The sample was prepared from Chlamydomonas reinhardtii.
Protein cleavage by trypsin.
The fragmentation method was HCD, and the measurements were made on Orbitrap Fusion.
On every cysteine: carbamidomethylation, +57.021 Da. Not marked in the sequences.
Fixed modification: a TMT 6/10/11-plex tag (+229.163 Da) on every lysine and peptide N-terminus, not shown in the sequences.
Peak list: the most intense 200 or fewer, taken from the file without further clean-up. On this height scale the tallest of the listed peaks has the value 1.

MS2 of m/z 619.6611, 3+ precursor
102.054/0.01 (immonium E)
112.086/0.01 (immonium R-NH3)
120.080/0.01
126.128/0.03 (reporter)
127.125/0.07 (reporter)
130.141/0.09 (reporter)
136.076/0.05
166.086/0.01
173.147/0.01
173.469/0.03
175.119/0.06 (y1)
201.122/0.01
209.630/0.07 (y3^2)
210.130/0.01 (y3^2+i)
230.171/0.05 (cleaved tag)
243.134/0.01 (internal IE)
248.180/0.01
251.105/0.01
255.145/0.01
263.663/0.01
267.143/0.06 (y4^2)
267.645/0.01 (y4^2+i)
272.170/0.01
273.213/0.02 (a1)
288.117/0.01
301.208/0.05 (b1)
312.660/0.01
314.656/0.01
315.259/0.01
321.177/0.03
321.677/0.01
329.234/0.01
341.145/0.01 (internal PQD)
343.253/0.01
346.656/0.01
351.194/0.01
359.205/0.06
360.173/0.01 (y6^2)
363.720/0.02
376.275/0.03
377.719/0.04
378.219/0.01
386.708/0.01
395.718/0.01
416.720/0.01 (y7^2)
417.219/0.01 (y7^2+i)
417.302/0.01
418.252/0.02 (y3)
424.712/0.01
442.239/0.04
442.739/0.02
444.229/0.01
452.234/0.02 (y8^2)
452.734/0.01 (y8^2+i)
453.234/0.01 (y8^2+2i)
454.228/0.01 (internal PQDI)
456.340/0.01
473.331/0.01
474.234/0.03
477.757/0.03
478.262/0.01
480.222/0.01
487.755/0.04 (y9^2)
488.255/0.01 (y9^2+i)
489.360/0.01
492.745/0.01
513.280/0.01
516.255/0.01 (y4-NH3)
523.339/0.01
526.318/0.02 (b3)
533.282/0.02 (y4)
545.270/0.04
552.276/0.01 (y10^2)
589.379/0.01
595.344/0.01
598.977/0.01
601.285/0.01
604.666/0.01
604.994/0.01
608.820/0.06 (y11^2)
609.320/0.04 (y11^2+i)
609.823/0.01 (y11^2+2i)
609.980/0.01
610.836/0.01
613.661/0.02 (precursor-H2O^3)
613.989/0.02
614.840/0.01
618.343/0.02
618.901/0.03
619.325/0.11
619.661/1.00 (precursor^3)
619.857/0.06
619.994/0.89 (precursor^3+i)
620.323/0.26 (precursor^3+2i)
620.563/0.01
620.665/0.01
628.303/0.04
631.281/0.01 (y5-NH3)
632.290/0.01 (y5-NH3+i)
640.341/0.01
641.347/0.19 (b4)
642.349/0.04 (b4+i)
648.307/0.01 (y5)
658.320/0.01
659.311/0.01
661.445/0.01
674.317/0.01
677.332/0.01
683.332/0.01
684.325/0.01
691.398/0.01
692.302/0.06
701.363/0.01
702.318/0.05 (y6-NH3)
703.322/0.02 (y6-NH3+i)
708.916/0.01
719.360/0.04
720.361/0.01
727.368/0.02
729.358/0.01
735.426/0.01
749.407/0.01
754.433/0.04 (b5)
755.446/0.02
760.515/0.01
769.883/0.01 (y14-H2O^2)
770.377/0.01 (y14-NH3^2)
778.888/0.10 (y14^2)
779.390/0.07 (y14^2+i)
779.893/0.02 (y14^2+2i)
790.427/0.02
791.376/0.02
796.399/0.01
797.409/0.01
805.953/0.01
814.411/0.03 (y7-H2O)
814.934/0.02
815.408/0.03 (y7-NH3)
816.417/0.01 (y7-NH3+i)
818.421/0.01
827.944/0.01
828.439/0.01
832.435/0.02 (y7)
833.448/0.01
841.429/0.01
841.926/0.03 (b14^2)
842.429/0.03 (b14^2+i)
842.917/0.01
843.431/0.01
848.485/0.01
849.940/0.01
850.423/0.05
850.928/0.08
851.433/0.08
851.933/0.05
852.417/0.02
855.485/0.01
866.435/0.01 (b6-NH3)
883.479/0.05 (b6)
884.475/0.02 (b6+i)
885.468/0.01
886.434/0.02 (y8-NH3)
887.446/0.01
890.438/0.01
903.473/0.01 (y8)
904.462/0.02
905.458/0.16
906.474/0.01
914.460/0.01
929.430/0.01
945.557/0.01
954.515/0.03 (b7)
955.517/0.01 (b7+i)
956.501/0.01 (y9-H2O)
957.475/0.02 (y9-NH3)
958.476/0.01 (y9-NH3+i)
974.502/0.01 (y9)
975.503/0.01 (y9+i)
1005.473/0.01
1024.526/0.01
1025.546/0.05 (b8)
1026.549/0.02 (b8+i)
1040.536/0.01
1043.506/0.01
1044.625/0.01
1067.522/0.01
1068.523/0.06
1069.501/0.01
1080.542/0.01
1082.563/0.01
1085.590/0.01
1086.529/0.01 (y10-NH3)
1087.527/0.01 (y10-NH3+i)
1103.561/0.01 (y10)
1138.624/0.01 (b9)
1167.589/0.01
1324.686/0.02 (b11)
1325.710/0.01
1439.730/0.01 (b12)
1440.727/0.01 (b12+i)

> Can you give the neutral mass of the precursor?
The expression (m/z − 1.00728) × 3 evaluates to 1855.961 Da.

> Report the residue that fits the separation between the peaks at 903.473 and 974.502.
Spacing 71.029 -> alanine (A), residue mass 71.037.

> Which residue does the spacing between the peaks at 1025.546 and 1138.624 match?
The match is leucine or isoleucine (L/I): gap 113.078, residue mass 113.084.

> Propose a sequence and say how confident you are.
APQDIEAAIADDSRR
Est. probability: 99%

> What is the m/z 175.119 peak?
The identity of the m/z 175.119 peak is y1: the last residue (R), charge 1+.